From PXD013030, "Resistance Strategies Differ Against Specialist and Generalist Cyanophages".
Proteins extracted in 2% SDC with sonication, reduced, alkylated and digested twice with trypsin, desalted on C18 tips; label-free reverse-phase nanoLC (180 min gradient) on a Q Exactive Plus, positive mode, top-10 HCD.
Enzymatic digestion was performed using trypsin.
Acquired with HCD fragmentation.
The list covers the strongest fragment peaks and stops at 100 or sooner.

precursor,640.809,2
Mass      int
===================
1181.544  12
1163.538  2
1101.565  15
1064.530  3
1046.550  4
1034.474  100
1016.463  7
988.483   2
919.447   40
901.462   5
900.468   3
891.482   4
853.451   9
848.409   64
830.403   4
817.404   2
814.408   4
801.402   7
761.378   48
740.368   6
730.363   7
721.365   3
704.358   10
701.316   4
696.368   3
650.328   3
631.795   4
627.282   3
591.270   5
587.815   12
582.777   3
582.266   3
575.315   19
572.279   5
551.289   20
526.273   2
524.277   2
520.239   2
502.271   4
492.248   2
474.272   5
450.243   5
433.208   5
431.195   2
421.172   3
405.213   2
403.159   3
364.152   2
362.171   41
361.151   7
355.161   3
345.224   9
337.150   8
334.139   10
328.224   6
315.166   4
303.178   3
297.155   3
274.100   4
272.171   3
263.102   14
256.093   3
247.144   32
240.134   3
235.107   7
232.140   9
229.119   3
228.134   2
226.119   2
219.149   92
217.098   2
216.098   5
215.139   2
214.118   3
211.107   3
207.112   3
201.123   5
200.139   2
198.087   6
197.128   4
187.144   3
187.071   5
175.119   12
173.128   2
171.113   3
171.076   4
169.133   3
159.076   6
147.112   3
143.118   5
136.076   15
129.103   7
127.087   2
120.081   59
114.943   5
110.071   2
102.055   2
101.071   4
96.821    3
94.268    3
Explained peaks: 175.119 is y1, 232.140 is y2, 345.224 is y3, 474.272 is y4, 575.315 is y5, 704.358 is y6, 761.378 is y7, 848.409 is y8, 919.447 is y9, 1034.474 is y10, 1181.544 is y11, 591.270 is y11++, 247.144 is b2, 362.171 is b3, 433.208 is b4, 520.239 is b5, 830.403 is y8-H2O, 1016.463 is y10-H2O, 1163.538 is y11-H2O, 582.266 is y11-H2O++, 219.149 is a2, 405.213 is a4, 492.248 is a5, 143.118 is internal-LG-CO, 159.076 is internal-AS, 171.113 is internal-LG, 187.071 is internal-DA, 198.087 is internal-ASG-H2O, 216.098 is internal-ASG, 235.107 is internal-FD-CO, 263.102 is internal-FD, 334.139 is internal-FDA, 421.172 is internal-FDAS, 102.055 is E immonium, 120.081 is F immonium
Candidate sequences:
  VFDASGETELGR (confidence 99%)
Mods: none; Calculated mass: 1279.6044 Da; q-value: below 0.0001